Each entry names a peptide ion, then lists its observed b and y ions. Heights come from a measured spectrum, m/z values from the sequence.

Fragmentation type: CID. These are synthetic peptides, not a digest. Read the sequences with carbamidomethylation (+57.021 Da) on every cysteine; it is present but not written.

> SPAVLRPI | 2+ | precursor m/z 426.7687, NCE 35
132.102 1 y1+
185.092 14 b2+
229.155 27 y2+
249.674 1 y4++
256.129 27 b3+
299.208 1 y5++
312.695 3 b6++
334.726 8 y6++
355.198 41 b4+
361.221 2 b7++
383.253 32 y7++
385.256 20 y3+
468.282 9 b5+
498.340 100 y4+
597.408 29 y5+
624.383 32 b6+
668.445 36 y6+
721.436 1 b7+
765.498 1 y7+

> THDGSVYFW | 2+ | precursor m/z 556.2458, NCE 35
205.097 37 y1+
206.085 4 b4++
239.114 2 b2+
299.135 1 b6++
352.166 55 y2+
354.141 1 b3+
411.162 1 b4+
454.201 12 b8++
498.194 3 b5+
515.229 12 y3+
597.263 15 b6+
614.297 2 y4+
701.329 1 y5+
758.351 1 y6+
760.326 63 b7+
873.378 1 y7+
907.394 100 b8+
1010.437 1 y8+

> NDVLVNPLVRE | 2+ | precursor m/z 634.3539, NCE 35
230.077 6 b2+
304.162 25 y2+
307.187 1 y5++
329.146 41 b3+
364.208 1 y6++
403.230 6 y3+
442.230 32 b4+
470.285 1 y8++
516.314 1 y4+
519.819 7 y9++
541.298 60 b5+
560.827 21 b10++
577.332 1 y10++
613.367 33 y5+
655.341 10 b6+
727.410 100 y6+
752.394 1 b7+
826.478 55 y7+
865.478 5 b8+
939.562 48 y8+
964.546 26 b9+
1038.631 8 y9+
1120.647 1 b10+
1153.658 1 y10+

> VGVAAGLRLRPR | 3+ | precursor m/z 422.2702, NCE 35
157.097 3 b2+
175.119 1 y1+
256.166 2 b3+
271.182 1 y4++
272.172 1 y2+
327.203 1 b4+
349.233 1 y5++
362.727 1 b8++
398.240 2 b5+
405.775 1 y6++
428.273 1 y3+
434.285 4 y7++
455.261 1 b6+
469.804 10 y8++
497.319 4 b10++
505.323 34 y9++
541.357 1 y4+
545.846 2 b11++
554.857 37 y10++
568.345 1 b7+
583.367 100 y11++
697.458 1 y5+
724.446 1 b8+
837.531 1 b9+
1090.684 1 b11+
1108.706 1 y10+

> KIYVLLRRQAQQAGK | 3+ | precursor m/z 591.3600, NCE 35
202.119 1 y4++
203.128 1 b3++
204.134 1 y2+
242.186 1 b2+
266.148 1 y5++
275.171 1 y3+
301.666 1 y6++
309.205 1 b5++
403.230 1 y4+
405.250 1 b3+
443.746 1 y8++
443.797 1 b7++
504.318 1 b4+
521.797 2 y9++
521.848 2 b8++
531.289 1 y5+
578.339 2 y10++
585.877 20 b9++
602.326 1 y6+
617.402 1 b5+
621.396 1 b10++
634.881 3 y11++
684.415 8 y12++
685.425 5 b11++
730.384 1 y7+
730.486 1 b6+
749.454 9 b12++
765.947 100 y13++
784.973 13 b13++
813.484 48 b14++
822.489 98 y14++
886.485 1 y8+
886.587 1 b7+
1042.586 1 y9+
1042.688 1 b8+
1367.823 1 y12+

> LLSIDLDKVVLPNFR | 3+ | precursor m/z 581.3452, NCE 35
175.119 1 y1+
227.175 10 b2+
267.145 13 y4++
314.207 2 b3+
322.187 1 y2+
323.687 8 y5++
373.221 3 y6++
422.756 2 y7++
427.292 1 b4+
436.230 2 y3+
486.803 2 y8++
499.300 10 b9++
533.283 77 y4+
542.318 3 b5+
544.317 3 y9++
548.834 25 b10++
600.859 2 y10++
605.376 21 b11++
646.367 31 y5+
653.903 1 b12++
655.403 2 b6+
658.372 10 y11++
710.924 1 b13++
714.914 4 y12++
745.436 13 y6+
758.430 100 y13++
770.429 3 b7+
814.972 12 y14++
844.504 1 y7+
898.524 6 b8+
972.599 1 y8+
997.593 13 b9+
1096.661 12 b10+
1209.745 3 b11+

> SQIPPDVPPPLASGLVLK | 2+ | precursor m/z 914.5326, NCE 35
260.197 1 y2+
329.182 1 b3+
359.265 1 y3+
426.235 1 b4+
449.292 1 y9++
472.349 1 y4+
523.287 1 b5+
529.371 1 y5+
546.345 1 y11++
595.879 1 y12++
616.403 1 y6+
638.314 1 b6+
653.392 1 y13++
687.440 1 y7+
701.919 1 y14++
737.383 16 b7+
750.445 100 y15++
800.524 1 y8+
806.987 7 y16++
834.436 1 b8+
871.017 1 y17++
897.577 1 y9+
931.488 1 b9+
994.630 1 y10+
1028.541 1 b10+
1091.682 25 y11+
1141.625 1 b11+
1190.751 2 y12+
1212.662 1 b12+
1299.694 1 b13+
1305.778 1 y13+
1356.716 1 b14+
1402.830 2 y14+
1469.800 1 b15+
1499.883 4 y15+
1568.868 1 b16+
1612.967 1 y16+
1681.952 1 b17+